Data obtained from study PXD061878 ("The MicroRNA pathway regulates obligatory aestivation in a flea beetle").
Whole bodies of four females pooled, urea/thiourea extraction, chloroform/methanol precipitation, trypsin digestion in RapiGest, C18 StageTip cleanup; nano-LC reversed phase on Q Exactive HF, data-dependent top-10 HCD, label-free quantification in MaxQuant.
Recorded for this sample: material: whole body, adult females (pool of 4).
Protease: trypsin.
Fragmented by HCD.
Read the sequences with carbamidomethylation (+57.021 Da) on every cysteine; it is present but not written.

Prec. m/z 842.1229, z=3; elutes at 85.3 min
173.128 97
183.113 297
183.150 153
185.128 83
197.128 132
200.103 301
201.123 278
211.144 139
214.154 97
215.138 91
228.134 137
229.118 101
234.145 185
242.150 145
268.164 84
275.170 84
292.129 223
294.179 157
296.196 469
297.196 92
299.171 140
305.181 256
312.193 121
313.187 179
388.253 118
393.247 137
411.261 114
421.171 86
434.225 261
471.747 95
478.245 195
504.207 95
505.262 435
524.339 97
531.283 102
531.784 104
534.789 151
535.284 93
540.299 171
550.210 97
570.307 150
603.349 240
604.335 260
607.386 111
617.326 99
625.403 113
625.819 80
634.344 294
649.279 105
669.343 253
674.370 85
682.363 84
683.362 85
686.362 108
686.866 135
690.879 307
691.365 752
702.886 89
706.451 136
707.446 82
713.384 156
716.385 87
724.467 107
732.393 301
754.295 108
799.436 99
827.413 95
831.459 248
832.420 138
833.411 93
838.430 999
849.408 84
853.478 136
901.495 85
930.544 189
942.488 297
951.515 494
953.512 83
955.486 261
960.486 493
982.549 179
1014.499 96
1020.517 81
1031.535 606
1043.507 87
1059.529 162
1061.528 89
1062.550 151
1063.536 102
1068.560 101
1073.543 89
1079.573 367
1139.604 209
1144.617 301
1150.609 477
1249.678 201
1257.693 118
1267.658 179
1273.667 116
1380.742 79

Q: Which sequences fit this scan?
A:
  KVEQDINQLAQLLAEVESQLQK [high]

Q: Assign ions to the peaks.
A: b2-NH3 211.144, y2 275.170, QLA internal 313.187, y3 388.253, y8-H2O²⁺ 471.747, b8²⁺ 478.245, b9²⁺ 534.789, b10²⁺ 570.307, y5 603.349, b11-NH3²⁺ 625.819, b11²⁺ 634.344, b12-NH3²⁺ 682.363, b12²⁺ 690.879, b6 713.384, y6 732.393, b7 827.413, y7 831.459, y8-H2O 942.488, b8 955.486, y8 960.486, y9-NH3 1014.499, y9 1031.535, b9 1068.560, b10 1139.604, y10 1144.617, b11-H2O 1249.678, y11 1257.693, b11 1267.658, b12 1380.742

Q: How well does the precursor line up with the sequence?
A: The calculated m/z comes out at 842.1254, for an error of -3.0 ppm.